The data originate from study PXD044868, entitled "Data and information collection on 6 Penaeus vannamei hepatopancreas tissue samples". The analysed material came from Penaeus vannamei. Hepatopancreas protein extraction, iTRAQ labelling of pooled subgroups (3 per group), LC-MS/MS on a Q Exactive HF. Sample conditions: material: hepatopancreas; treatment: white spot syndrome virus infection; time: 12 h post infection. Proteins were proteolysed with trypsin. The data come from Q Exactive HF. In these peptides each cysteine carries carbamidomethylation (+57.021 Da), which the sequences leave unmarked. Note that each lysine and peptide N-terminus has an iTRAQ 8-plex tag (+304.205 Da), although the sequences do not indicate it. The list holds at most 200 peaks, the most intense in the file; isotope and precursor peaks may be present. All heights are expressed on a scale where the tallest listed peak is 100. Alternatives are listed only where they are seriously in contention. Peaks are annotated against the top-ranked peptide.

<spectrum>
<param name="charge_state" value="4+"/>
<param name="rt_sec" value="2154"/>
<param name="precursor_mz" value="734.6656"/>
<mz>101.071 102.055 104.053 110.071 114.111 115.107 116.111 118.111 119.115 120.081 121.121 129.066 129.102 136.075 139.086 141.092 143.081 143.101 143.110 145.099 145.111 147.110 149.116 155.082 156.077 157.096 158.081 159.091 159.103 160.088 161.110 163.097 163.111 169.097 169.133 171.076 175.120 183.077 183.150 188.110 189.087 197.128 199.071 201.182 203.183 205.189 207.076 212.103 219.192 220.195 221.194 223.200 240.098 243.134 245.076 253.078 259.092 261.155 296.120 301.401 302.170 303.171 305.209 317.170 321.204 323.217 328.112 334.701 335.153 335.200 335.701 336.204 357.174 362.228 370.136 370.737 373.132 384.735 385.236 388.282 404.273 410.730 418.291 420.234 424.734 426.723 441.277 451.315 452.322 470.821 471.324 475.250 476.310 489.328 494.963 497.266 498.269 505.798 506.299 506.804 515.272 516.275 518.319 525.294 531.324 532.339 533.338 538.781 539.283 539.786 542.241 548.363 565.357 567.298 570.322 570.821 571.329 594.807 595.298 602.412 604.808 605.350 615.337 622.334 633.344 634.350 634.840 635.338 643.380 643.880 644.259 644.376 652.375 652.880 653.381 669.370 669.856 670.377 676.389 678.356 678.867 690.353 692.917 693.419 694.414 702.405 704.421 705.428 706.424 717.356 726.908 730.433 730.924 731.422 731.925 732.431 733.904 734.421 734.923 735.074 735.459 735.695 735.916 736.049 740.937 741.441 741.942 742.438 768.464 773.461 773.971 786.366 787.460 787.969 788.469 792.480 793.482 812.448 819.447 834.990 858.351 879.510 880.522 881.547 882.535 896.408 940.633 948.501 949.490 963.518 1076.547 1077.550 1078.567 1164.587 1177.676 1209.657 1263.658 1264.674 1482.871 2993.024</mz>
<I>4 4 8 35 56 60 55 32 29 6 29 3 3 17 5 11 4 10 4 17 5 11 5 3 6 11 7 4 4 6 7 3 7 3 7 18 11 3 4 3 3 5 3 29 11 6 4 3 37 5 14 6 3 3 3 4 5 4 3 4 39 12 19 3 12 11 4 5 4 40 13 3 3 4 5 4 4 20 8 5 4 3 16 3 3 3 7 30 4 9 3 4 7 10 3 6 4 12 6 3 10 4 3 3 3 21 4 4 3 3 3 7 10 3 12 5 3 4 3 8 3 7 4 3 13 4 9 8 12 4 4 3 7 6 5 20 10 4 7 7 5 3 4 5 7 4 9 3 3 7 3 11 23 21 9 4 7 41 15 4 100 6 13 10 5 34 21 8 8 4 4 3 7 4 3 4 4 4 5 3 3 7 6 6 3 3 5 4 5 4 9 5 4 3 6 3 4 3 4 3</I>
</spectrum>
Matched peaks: y_1 +K (451.315), y_3 +GK (940.633), y_3²⁺ (470.821), y_6²⁺ +TED (643.380), y_7²⁺ +V (692.917), y_8²⁺ +P (741.441), b_1 +L (418.291), b_2 +N (532.339), b_3²⁺ +H (335.200), b_4 +V (768.464), b_4²⁺ (384.735), b_5 +I (881.547), b_5²⁺ (441.277), b_6²⁺ +E (505.798), b_7²⁺ +E (570.322), b_8²⁺ +E (634.840), b_9²⁺ +S (678.356), b_3-NH3 (652.375), internal PVTED (542.241), internal DGK (605.350), imm. E (102.055), imm. H (110.071), whole tag (305.209), tag reporter (114.111), tag reporter (115.107), tag reporter (116.111), tag reporter (118.111), tag reporter (119.115), tag reporter (121.121), b_3²⁺ isotope (335.701), b_3²⁺ 2nd isotope (336.204), b_4²⁺ isotope (385.236), y_1 isotope (452.322), y_3²⁺ isotope (471.324), b_6²⁺ isotope (506.299), b_6²⁺ 2nd isotope (506.804), b_2 isotope (533.338), b_7²⁺ isotope (570.821), b_8²⁺ isotope (635.338), y_6²⁺ isotope (643.880), y_6²⁺ 2nd isotope (644.376), b_3-NH3 isotope (653.381), y_7²⁺ isotope (693.419), y_8²⁺ isotope (741.942), y_8²⁺ 2nd isotope (742.438)
Best candidate: LNHVIEEESVPVTEDGKK (0.99)
Elemental formula: C108[13C]21H215N32[15N]3O41; Bond coverage: 14 of 17; Protein match: Oplophorus-luciferin 2-monooxygenase non-catalytic subunit (C7M84_007215, A0A423TCW1); Protein positions: 291-308; Species: Penaeus vannamei; Measured neutral mass: 2934.633 Da